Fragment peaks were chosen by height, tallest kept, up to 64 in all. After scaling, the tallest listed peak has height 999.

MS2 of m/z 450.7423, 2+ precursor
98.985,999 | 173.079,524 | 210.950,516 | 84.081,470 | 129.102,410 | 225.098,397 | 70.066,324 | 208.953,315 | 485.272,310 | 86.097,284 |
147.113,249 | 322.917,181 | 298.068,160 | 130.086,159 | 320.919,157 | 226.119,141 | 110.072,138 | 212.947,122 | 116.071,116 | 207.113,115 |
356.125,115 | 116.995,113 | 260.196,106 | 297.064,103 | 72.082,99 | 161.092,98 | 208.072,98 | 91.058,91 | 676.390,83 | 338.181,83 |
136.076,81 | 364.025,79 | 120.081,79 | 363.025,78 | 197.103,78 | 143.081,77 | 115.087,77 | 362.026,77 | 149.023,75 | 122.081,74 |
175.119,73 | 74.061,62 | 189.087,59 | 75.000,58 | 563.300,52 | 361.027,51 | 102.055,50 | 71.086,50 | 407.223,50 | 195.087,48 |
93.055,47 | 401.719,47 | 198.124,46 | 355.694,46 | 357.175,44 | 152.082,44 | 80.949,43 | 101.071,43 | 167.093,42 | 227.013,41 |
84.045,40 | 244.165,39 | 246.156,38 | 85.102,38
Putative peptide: SHLSSELK
ID confidence: 98%
Mods: none | Chemical formula: C38H65N11O14 | Calculated monoisotopic mass: 899.4712 Da | Precursor error: -1.3 ppm | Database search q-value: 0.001 | Protein match: Serine/arginine repetitive matrix protein 2 (SRRM2, Q9UQ35) | Position in protein: 1254-1261 | Protein's organism: Homo sapiens | Measured neutral mass: 899.470 Da | Peptide ends: one end was not made by the enzyme
Labelled peaks: y1 147.113, y2 260.196, y5 563.300, y6 676.390, y7++ 407.223, b2 225.098, b3 338.181, y1-H2O 129.102, y1-NH3 130.086, a2 197.103, imm. E-H2O 84.045, imm. K-NH3 84.081, imm. L/I 86.097, imm. E 102.055, imm. H 110.072

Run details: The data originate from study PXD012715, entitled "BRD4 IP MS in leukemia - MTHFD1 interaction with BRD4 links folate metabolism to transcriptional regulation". The biological source of the sample is Homo sapiens. The sample: material: nuclear extract of leukemia cells; extract: BRD4 immunopurification, on-bead digest. The digestion used trypsin. The mass spectrometer used was Q Exactive, with HCD as the fragmentation method.